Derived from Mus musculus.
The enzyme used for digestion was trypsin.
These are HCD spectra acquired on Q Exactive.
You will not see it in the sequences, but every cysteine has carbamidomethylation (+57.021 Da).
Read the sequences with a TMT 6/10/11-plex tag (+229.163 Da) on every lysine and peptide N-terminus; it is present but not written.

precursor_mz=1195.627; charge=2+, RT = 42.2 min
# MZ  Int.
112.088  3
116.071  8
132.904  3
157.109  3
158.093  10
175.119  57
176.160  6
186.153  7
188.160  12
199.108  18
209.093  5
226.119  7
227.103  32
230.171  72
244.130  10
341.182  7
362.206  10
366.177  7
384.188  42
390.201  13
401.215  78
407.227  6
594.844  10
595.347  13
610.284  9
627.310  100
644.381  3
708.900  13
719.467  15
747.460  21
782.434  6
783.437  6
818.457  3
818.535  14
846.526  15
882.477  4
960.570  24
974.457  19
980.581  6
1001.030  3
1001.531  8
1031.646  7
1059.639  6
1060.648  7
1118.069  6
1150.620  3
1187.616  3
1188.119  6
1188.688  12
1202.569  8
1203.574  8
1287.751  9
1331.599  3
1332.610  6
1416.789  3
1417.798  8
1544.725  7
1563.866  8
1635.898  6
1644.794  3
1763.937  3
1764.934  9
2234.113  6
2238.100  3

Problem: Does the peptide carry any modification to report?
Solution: No reportable modification.

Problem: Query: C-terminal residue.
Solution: Arginine, symbol R.

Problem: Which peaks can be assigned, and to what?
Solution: 175.119 = y(1) +R, 401.215 = y(3) +PE, 627.310 = y(5) +PE, 974.457 = y(8) +FAE, 1202.569 = y(10) +VE, 1544.725 = y(13) +NVE, 1001.030 = y(15)(2+) +KV, 390.201 = b(1) +C, 747.460 = b(2) +K, 846.526 = b(3) +V, 960.570 = b(4) +N, 1059.639 = b(5) +V, 1188.688 = b(6) +E, 1287.751 = b(7) +V, 1416.789 = b(8) +E, 708.900 = b(8)(2+), 1563.866 = b(9) +F, 782.434 = b(9)(2+), 1763.937 = b(11) +AE, 882.477 = b(11)(2+), 157.109 = y(1)-H2O, 158.093 = y(1)-NH3, 384.188 = y(3)-NH3, 610.284 = y(5)-NH3, 362.206 = a(1), 719.467 = a(2), 818.535 = a(3), 1031.646 = a(5), 199.108 = int EP-CO, 209.093 = int EP-H2O, 227.103 = int EP, 112.088 = Imm-R-NH3, 230.171 = intact tag, 1060.648 = b(5)+i, 1203.574 = y(10)+i

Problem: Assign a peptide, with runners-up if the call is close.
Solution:
* CKVNVEVEFAEPEPER: near certain, 99%

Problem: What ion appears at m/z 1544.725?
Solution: m/z 1544.725 represents y(13), namely the last 13 residues (NVEVEFAEPEPER), charge 1+.

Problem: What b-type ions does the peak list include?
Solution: b1, b2, b3, b4, b5, b6, b7, b8, b9 and b11.

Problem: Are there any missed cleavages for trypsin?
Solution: Total missed: 1 (after K2).

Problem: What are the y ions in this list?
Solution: y1, y3, y5, y8, y10, y13 and y15.